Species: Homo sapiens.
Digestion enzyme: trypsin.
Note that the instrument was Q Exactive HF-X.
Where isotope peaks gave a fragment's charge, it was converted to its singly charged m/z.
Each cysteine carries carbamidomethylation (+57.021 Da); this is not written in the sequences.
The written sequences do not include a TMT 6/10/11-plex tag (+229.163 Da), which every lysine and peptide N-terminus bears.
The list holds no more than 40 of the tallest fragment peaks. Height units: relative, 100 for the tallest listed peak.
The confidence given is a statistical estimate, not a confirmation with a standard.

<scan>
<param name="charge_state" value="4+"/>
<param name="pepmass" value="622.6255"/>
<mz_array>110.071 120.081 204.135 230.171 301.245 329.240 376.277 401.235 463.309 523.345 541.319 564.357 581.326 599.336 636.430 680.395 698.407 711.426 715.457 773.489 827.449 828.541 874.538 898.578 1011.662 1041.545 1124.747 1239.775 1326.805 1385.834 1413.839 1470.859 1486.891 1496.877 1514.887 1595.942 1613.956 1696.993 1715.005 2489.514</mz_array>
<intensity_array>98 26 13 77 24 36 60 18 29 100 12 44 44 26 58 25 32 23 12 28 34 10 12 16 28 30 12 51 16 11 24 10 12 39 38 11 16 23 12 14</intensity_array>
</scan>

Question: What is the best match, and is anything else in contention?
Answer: VPDKLLDSSTVTHLFK [0.99]

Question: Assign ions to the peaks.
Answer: 376.28 (y1) | 523.35 (y2) | 636.43 (y3) | 773.49 (y4) | 874.54 (y5) | 329.24 (b1) | 541.32 (b3) | 898.58 (b4) | 1011.66 (b5) | 1124.75 (b6) | 1239.78 (b7) | 1326.81 (b8) | 1413.84 (b9) | 1514.89 (b10) | 1613.96 (b11) | 1715.01 (b12) | 1496.88 (b10-H2O) | 1595.94 (b11-H2O) | 1696.99 (b12-H2O) | 301.25 (a1) | 1486.89 (a10) | 110.07 (Imm-H) | 120.08 (Imm-F) | 230.17 (cleaved tag)

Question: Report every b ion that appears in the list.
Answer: b1, b3, b4, b5, b6, b7, b8, b9, b10, b11 and b12.

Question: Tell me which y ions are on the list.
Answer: y1, y2, y3, y4 and y5.

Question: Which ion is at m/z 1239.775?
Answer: m/z: 1239.775 | Ion: b7 | Description: the first 7 residues (VPDKLLD), charge 1+